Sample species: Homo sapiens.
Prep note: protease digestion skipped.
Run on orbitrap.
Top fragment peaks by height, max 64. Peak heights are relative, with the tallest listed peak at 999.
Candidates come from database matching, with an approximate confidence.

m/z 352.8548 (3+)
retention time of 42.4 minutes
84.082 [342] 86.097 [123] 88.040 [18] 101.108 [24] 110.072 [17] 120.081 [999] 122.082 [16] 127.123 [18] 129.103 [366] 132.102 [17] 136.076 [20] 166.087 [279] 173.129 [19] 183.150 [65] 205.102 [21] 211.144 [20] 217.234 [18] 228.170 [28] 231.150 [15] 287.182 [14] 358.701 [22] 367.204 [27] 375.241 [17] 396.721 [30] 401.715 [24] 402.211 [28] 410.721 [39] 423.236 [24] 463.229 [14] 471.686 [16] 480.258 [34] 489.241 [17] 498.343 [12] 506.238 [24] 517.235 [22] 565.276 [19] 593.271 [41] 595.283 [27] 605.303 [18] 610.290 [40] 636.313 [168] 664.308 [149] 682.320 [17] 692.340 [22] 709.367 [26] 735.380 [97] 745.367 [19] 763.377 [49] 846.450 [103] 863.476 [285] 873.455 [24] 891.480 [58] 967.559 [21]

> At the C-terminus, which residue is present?
Phenylalanine, written F.

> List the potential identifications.
KVFSDRSAF
Probability: 99%

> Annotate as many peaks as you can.
166.087 = y1 | 480.258 = y4 | 595.283 = y5 | 682.320 = y6 | 228.170 = b2 | 375.241 = b3 | 367.204 = b6++ | 410.721 = b7++ | 891.480 = b8 | 463.229 = y4-NH3 | 664.308 = y6-H2O | 211.144 = b2-NH3 | 401.715 = b7-H2O++ | 402.211 = b7-NH3++ | 873.455 = b8-H2O | 101.108 = a1 | 863.476 = a8 | 506.238 = FSDR internal | 84.082 = immonium K-NH3 | 88.040 = immonium D | 120.081 = immonium F